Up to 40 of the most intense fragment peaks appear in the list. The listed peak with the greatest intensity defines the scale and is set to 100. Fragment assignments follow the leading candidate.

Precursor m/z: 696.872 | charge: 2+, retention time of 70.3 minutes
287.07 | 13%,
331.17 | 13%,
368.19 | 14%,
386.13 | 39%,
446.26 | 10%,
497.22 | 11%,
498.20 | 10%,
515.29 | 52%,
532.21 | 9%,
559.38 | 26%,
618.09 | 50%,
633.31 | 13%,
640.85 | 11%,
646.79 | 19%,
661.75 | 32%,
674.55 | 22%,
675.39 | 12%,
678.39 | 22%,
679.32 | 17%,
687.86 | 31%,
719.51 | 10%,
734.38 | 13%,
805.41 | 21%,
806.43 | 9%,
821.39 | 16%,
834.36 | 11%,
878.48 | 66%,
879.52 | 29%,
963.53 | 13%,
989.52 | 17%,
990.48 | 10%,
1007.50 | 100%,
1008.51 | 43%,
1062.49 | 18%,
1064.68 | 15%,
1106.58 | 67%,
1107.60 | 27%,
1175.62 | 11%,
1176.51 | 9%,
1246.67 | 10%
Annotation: {"y3 +IAK": 331.17, "y4 +D": 446.26, "y5 +I": 559.38, "y7 +FD": 821.39, "y8 +G": 878.48, "y9 +E": 1007.50, "y10 +V": 1106.58, "y11++ +K": 618.09, "b3 +TGK": 287.07, "b4 +V": 386.13, "b5 +E": 515.29, "b7 +GF": 719.51, "b8 +D": 834.36, "b10 +ID": 1062.49, "b11 +I": 1175.62, "b12 +A": 1246.67, "y9-H2O": 989.52, "b4-H2O": 368.19, "b5-H2O": 497.22, "parent-H2O++": 687.86, "y8 13C": 879.52, "y9 13C": 1008.51, "y10 13C": 1107.60, "b11 13C": 1176.51}
Suggested sequence: TGKVEGFDIDIAK 99%
Elemental formula: C62H101N15O21; Bond coverage: 11 of 12; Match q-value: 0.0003; Source protein: Putative glutamine transport system substrate-binding protein (HNR31_003498, A0A7V9Z9S1); Location: 64-76; Residues the ladder does not order: T1-G2

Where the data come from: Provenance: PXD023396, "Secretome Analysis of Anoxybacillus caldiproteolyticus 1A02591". The biological source of the sample is Thermaerobacillus caldiproteolyticus. Experimental condition: strain: 1A02591; material: culture supernatant (secretome); medium: casein medium (0.3% casein, 0.2% yeast extract, artificial seawater, pH 7.5); time: 12 h growth at 55°C; extract: TCA/acetone precipitated proteins, trypsin digest; genome: JAEILW000000000. Digestion of the proteins employed trypsin. Fragment spectra were generated by CID and measured on LTQ Orbitrap Elite. Fragment masses are of low resolution, good to about 0.5 m/z.